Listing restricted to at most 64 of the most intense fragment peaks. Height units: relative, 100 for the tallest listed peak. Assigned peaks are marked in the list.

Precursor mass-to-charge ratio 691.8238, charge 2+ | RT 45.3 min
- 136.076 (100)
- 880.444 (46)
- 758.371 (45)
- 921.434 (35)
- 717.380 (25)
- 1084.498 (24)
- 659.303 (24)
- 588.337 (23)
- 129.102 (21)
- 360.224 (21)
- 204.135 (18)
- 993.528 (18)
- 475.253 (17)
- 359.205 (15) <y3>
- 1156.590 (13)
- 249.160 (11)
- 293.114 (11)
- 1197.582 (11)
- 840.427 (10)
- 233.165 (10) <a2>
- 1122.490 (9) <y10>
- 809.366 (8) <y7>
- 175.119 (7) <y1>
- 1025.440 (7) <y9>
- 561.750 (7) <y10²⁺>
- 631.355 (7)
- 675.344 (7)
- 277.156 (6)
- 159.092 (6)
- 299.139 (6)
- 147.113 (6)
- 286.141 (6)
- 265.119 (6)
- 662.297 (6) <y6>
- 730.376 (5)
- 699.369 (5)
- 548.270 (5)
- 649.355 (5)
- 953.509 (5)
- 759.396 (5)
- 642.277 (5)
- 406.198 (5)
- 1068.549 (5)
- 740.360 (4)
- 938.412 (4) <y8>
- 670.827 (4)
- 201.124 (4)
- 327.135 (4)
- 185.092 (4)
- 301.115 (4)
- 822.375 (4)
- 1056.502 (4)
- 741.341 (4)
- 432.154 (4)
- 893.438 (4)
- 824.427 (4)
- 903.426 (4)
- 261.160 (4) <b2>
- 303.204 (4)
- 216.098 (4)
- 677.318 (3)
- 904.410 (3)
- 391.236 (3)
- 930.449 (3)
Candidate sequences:
  FLPSEFGMDPSR, probability 90%
Modifications: none
Mass error: -0.4 ppm
Matched intensity: 11%
Cleavages seen: 7 of 11
Precursor neutral mass: 1381.633 Da
Order not fixed by the main ion series: F1-L2, G7-D9, P10-S11

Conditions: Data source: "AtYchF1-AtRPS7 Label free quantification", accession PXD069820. This sample is of Arabidopsis thaliana origin. The sample: material: whole seedlings; time: 11 days old. Enzyme used for proteolysis: trypsin. Spectra were recorded on Orbitrap Fusion Lumos using HCD fragmentation.